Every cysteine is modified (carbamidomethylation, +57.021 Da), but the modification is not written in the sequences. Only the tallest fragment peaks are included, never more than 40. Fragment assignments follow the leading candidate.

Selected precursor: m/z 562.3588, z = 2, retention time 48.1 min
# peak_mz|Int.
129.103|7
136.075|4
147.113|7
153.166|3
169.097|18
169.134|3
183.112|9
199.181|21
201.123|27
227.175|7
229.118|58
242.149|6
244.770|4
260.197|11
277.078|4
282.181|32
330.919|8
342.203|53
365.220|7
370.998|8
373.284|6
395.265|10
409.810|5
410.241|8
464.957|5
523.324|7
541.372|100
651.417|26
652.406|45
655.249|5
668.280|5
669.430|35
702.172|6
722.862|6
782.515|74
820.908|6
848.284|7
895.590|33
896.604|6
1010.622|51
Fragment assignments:
147.113,y1 +K
260.197,y2 +I
373.284,y3 +I
541.372,y5 +PA
669.430,y6 +Q
782.515,y7 +L
895.590,y8 +I
1010.622,y9 +D
229.118,b2 +ID
342.203,b3 +I
129.103,y1-H2O
652.406,y6-NH3
201.123,a2
169.097,int(PA)
199.181,int(IL-CO)
227.175,int(IL)
242.149,int(LQ)
282.181,int(PAI)
395.265,int(PAII)
410.241,int(LQPA)
Suggested sequence: IDILQPAIIK - secure, 99%
PTMs: none
Theoretical neutral mass: 1122.7012 Da
Precursor error: +1.6 ppm
Explained intensity: 82%
Organism: Homo sapiens
Measured neutral mass: 1122.703 Da
Residues the ladder does not order: P6-A7

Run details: The sample under study is from Homo sapiens. Frag. method: HCD.